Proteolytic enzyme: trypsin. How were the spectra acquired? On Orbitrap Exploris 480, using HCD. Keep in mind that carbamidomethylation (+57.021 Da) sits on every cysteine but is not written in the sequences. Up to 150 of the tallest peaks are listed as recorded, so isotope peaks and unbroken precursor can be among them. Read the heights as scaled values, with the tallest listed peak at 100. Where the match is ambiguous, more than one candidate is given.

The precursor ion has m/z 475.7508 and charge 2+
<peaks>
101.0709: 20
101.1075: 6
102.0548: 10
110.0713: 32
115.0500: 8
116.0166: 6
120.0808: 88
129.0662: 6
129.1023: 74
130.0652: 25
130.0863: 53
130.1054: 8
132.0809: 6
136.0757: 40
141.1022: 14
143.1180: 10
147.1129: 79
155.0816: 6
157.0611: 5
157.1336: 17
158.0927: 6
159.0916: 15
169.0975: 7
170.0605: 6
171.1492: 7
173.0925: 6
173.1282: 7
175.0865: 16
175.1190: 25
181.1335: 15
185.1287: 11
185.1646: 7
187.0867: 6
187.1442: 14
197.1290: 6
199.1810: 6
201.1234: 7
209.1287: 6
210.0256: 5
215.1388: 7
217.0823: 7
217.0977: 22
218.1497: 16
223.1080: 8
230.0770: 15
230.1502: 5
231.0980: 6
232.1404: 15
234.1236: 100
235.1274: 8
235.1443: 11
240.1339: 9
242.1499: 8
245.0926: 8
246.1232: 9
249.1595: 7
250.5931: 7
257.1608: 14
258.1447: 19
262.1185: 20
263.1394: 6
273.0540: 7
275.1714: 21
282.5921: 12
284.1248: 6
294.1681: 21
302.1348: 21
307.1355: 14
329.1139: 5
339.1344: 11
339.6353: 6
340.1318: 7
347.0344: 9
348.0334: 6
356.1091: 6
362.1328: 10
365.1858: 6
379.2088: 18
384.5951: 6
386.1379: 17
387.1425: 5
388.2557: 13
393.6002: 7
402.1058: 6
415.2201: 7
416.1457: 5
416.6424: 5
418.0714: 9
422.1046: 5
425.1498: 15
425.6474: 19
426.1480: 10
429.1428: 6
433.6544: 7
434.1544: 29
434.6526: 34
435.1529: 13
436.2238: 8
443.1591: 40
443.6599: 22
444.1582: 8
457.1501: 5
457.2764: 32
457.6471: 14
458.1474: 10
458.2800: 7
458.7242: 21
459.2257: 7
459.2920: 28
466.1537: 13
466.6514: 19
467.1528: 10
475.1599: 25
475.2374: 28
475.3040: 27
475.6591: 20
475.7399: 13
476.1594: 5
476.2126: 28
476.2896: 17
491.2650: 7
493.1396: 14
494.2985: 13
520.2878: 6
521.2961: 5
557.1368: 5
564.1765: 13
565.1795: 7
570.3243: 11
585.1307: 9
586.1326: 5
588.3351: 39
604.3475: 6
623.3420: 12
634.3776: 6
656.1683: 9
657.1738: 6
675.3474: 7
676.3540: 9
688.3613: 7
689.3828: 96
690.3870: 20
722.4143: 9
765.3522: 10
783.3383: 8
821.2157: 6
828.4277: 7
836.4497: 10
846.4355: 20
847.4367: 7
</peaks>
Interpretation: NFTEALQK (very high, 99%)
Monoisotopic mass: 949.4869 Da; Bond coverage: 7 of 7; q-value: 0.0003; Protein's organism: Streptomyces albidoflavus; Measured neutral mass: 949.487 Da
Peak annotations: 101.0709 [imm Q], 101.1075 [imm K], 102.0548 [imm E], 120.0808 [imm F], 129.1023 [y1-H2O+], 130.0863 [y1-NH3+], 130.1054 [y1-H2O+ 13C], 147.1129 [y1+], 230.1502 [y4++], 234.1236 [a2+], 235.1274 [a2+ 13C], 245.0926 [b2-NH3+], 257.1608 [y2-H2O+], 258.1447 [y2-NH3+], 262.1185 [b2+], 275.1714 [y2+], 284.1248 [internal TEA-H2O], 302.1348 [internal TEA], 388.2557 [y3+], 415.2201 [internal TEAL], 459.2920 [y4+], 570.3243 [y5-H2O+], 588.3351 [y5+], 689.3828 [y6+], 690.3870 [y6+ 13C], 836.4497 [y7+]